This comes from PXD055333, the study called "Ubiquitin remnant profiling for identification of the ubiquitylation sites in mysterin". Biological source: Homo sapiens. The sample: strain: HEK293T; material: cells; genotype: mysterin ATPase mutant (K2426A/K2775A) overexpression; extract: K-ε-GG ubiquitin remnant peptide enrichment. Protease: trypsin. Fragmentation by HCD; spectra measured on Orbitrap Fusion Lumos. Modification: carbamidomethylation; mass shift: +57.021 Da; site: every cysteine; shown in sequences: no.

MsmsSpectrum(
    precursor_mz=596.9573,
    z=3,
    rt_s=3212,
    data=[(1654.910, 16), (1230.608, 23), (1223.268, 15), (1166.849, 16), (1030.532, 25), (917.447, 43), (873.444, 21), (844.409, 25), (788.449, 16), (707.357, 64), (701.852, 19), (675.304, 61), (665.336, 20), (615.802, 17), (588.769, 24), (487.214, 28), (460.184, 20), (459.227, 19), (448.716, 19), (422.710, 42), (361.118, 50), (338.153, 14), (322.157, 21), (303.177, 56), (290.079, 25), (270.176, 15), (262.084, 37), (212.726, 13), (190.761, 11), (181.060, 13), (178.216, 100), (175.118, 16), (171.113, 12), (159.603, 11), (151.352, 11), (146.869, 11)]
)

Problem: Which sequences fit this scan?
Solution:
- CEAVVAELK[+114.0429]QEDQR (confidence 99%)

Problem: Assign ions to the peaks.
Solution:
- y1, 175.118
- y2, 303.177
- y5, 675.304
- y5++, 338.153
- y6, 917.447
- y6++, 459.227
- y7, 1030.532
- y9, 1230.608
- y9++, 615.802
- y10++, 665.336
- b2, 290.079
- b3, 361.118
- b4, 460.184
- a2, 262.084
- int AV, 171.113

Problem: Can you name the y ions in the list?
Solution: y1, y2, y5, y6, y7, y9 and y10.

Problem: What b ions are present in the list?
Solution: b2, b3 and b4.

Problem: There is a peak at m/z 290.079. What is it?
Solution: m/z 290.079: b2, the first 2 residues (CE), charge 1+.

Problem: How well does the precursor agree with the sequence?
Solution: The theoretical m/z is 596.9563, which gives an error of +1.6 ppm.